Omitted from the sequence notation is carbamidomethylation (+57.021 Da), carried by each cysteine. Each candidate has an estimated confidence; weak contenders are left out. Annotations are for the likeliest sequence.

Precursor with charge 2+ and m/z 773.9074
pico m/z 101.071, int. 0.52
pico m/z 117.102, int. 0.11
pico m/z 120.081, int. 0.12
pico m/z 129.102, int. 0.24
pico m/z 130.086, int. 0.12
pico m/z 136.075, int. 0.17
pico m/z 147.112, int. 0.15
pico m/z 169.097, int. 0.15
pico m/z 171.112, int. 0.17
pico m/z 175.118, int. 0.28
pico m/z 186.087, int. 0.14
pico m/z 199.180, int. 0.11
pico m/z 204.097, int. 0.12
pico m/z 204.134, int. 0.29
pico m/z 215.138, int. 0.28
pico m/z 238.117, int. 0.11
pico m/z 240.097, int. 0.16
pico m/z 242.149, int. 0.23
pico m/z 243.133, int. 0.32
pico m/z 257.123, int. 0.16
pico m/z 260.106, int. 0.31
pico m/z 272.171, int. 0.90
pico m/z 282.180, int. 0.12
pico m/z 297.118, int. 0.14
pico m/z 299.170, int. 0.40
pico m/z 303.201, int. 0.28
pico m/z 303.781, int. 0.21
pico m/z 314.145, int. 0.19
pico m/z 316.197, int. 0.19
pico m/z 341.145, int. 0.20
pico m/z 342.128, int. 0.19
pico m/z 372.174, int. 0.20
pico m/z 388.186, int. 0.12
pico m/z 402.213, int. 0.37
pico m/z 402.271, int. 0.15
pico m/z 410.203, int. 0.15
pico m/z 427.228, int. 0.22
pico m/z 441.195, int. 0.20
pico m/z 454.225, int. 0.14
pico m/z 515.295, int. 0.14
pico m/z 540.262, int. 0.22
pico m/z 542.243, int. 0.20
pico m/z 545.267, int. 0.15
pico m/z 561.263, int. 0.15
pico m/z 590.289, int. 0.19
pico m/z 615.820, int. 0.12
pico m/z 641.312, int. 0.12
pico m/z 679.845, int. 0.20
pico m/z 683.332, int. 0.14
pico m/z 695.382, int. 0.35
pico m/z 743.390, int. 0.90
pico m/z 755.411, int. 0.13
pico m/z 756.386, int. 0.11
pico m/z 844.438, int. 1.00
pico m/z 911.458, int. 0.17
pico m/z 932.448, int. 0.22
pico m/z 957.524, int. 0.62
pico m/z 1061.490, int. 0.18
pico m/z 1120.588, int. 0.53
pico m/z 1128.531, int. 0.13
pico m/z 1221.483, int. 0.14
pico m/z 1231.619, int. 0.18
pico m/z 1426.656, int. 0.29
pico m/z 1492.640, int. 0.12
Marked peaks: 147.112 [y1] | 204.134 [y2] | 303.201 [y3] | 402.271 [y4] | 743.390 [y7] | 844.438 [y8] | 957.524 [y9] | 1120.588 [y10] | 171.112 [b2] | 299.170 [b3] | 427.228 [b4] | 590.289 [b5] | 129.102 [y1-H2O] | 130.086 [y1-NH3] | 1231.619 [y11-NH3] | 615.820 [y11-H2O^2+] | 679.845 [y12-H2O^2+] | 410.203 [b4-NH3] | 314.145 [internal GQQ] | 342.128 [internal PDE] | 441.195 [internal PDEV] | 540.262 [internal PDEVV] | 101.071 [imm. Q] | 136.075 [imm. Y]
Suggested sequence: LGQQYLTPDEVVGK - near certain
PTMs: none | Chemical formula: C69H111N17O23 | Precursor mass error: -2.3 ppm | Share of listed intensity explained: 48% | Backbone bonds with an ion: 10 of 13 | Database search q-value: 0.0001 | Protein match: Uridine 5'-monophosphate synthase (LOC116291302, A0A6P8HD47) | Location: 420-433 | Measured neutral mass: 1545.800 Da

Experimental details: The biological material was derived from Actinia fragacea. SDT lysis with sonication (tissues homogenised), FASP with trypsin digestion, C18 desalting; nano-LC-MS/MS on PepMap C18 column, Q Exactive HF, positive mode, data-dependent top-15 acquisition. Recorded for this sample: material: nematocysts; extract: SDT buffer protein extract, trypsin digest. Protease: trypsin. For these measurements the instrument was Q Exactive HF.